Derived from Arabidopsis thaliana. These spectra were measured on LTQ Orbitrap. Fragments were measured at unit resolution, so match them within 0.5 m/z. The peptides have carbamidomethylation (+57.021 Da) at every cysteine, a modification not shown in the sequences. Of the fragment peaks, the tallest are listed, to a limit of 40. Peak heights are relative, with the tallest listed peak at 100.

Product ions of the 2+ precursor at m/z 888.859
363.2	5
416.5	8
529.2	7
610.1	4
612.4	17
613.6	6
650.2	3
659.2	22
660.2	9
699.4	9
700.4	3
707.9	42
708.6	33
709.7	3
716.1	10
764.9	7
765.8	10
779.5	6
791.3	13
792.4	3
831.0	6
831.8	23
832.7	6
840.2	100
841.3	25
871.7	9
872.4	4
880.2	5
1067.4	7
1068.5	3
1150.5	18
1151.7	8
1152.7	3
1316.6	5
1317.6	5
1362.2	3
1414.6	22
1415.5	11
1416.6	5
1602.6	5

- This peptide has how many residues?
  Its length is 14 residues.

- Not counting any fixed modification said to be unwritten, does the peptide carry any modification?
  Yes, record phosphorylation on S5 and phosphorylation on S9.

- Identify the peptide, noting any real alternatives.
  FTNPS[Phospho]PCNS[Phospho]PVLQR
How sure: confident

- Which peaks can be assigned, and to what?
  * 363.2 = b3
* 416.5 = y3
* 529.2 = b5-H3PO4
* 612.4 = y5
* 613.6 = y5 iso1
* 659.2 = y10++ or y11-H3PO4++
* 707.9 = y11++
* 716.1 = y12-H3PO4++
* 764.9 = y12++
* 779.5 = y6
* 840.2 = precursor-H3PO4++
* 1067.4 = b9-H3PO4
* 1068.5 = b9-H3PO4 iso1
* 1150.5 = y9
* 1151.7 = y9 iso1
* 1316.6 = y11-H3PO4
* 1414.6 = y11
* 1415.5 = y11 iso1
* 1602.6 = b13

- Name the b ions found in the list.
  b3 and b13.